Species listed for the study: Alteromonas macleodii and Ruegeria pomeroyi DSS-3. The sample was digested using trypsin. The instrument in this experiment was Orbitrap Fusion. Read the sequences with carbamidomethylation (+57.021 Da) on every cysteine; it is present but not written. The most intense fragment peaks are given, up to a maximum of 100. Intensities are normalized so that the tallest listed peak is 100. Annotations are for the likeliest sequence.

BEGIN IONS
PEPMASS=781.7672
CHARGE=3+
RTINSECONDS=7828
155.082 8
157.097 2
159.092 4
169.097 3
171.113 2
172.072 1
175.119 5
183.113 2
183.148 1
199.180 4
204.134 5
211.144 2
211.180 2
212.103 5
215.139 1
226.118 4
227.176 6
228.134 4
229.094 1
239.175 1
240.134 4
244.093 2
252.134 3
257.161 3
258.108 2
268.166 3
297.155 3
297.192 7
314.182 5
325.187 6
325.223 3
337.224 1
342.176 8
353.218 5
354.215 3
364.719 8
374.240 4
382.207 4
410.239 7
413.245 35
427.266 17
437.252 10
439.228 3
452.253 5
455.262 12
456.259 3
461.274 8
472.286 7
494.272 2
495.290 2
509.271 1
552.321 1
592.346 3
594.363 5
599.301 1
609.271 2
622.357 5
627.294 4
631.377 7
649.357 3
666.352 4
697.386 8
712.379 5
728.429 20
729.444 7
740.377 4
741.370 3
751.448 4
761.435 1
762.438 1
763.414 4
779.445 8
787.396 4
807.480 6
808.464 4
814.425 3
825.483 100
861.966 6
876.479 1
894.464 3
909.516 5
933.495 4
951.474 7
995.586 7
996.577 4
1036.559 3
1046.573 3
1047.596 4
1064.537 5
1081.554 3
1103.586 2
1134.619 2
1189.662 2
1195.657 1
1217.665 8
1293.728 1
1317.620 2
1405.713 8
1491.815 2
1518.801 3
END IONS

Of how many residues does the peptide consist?
Number of residues: 28.

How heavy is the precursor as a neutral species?
A neutral mass of 2342.280 Da follows from (m/z − 1.00728) × 3.

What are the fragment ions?
204.134: y2
374.240: y4
461.274: y5
631.377: y7
728.429: y8
364.719: y8^2+
825.483: y9
413.245: y9^2+
995.586: y11
649.357: y15^2+
171.113: b2
228.134: b3
342.176: b5
455.262: b6
666.352: b9
779.445: b10
1217.665: b16
1518.801: b19
807.480: y9-H2O
808.464: y9-NH3
697.386: y16-NH3^2+
437.252: b6-H2O
761.435: b10-H2O
314.182: a5
427.266: a6
751.448: a10
1189.662: a16
155.082: int PG
172.072: int GGG
183.148: int LP-CO
211.144: int LP
212.103: int PGG
252.134: int PPG
268.166: int GLP
325.187: int GGLP
382.207: int PGLGG
439.228: int PGLGGG
452.253: int PPGLS
509.271: int PPGLSG

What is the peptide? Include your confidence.
GLGGGLPGGLPGLGGGMGLPPGLSGLGK, 99%

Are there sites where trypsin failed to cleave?
There are none.